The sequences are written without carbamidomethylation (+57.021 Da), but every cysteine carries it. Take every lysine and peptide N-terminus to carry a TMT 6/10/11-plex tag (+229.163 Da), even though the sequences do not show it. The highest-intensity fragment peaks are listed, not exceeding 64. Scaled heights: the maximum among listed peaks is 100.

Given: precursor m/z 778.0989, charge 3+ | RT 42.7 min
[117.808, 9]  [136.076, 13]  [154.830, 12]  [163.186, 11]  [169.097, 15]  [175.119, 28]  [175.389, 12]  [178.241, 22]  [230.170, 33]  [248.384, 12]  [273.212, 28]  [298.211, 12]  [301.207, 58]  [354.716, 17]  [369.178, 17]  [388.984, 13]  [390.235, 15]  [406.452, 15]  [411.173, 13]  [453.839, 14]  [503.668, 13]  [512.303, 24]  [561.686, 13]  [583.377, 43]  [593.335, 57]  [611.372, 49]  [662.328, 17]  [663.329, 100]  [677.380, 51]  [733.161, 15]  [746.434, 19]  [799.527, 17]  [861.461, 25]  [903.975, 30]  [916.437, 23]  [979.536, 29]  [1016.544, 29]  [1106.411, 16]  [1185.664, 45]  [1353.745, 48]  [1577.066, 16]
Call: APNVPAAEPAPECPKGIR (prob. 90%)
Mods: only the fixed ones; Elemental formula: C97[13C]8H172N26[15N]2O29S; Precursor mass error: -1.1 ppm; Share of listed intensity explained: 57%; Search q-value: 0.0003; From protein: Adenylate kinase 2, mitochondrial (AK2, A0ABI8AP21); Species: Felis catus; Observed mass: 2331.275 Da; Stretches of unproven order: P2-N3, P5-E8, P9-A10, P11-C13, P14-I17
Peaks accounted for:
  301.207 b1
  593.335 y8^2
  677.380 y10^2
  611.372 b4
  1353.745 y10
  1185.664 y8
  583.377 a4
  230.170 intact tag
  979.536 b8
  1016.544 y17^2
  273.212 a1
  175.119 y1
  861.461 y14^2
  512.303 b3
  369.178 internal-PAAE
  799.527 y5
  169.097 internal-PA

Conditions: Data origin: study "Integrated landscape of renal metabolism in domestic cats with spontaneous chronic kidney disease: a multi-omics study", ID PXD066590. In terms of species, the sample is from Felis catus. Recorded for this sample: material: kidney medulla. Protein digestion was performed with trypsin. Analysis was carried out on Orbitrap Fusion Lumos.